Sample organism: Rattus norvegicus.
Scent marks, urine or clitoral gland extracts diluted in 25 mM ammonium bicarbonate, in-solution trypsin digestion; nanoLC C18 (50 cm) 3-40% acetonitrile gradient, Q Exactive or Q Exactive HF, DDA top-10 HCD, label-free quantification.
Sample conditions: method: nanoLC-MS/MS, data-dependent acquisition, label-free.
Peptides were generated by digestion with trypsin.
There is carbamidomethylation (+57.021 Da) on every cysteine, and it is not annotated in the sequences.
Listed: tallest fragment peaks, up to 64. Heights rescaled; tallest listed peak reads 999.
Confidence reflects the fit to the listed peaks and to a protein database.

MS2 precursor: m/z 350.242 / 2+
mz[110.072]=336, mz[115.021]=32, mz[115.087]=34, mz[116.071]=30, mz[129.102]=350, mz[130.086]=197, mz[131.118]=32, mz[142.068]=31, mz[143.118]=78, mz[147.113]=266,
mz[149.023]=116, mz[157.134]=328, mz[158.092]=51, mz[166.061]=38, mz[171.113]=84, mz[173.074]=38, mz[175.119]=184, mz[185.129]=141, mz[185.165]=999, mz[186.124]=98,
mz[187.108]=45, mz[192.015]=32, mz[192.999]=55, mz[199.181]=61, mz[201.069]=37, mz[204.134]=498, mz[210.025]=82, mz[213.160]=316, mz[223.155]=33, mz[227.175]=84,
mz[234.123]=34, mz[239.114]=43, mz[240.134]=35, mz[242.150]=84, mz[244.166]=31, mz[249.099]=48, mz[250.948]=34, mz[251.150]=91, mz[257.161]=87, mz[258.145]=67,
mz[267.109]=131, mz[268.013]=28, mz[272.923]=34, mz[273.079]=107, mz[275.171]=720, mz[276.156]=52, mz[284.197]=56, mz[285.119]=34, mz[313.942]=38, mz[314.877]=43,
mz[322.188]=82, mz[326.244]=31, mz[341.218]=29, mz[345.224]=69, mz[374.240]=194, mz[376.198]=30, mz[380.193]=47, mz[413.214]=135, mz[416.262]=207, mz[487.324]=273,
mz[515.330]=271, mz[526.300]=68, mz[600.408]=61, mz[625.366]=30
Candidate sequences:
1) VILVAGK | 0.99
Chemical formula: C33H62N8O8
Calculated monoisotopic mass: 698.4691 Da
Share of listed intensity explained: 58%
Backbone bonds with an ion: 6 of 6
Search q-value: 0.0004
Protein: Odorant binding protein I f (Obp1f, Q9QYU9)
Taxon: Rattus norvegicus
Measured neutral mass: 698.469 Da
Order not shown by the fragments: none
Fragment assignments:
147.113  y_1 +K
204.134  y_2 +G
275.171  y_3 +A
374.240  y_4 +V
487.324  y_5 +L
244.166  y_5²⁺
600.408  y_6 +I
213.160  b_2 +VI
326.244  b_3 +L
129.102  y_1-H2O
130.086  y_1-NH3
186.124  y_2-H2O
187.108  y_2-NH3
257.161  y_3-H2O
258.145  y_3-NH3
185.165  a_2
143.118  int(VA-CO)
171.113  int(VA)
199.181  int(IL-CO)
227.175  int(IL)
284.197  int(LVA)
341.218  int(LVAG)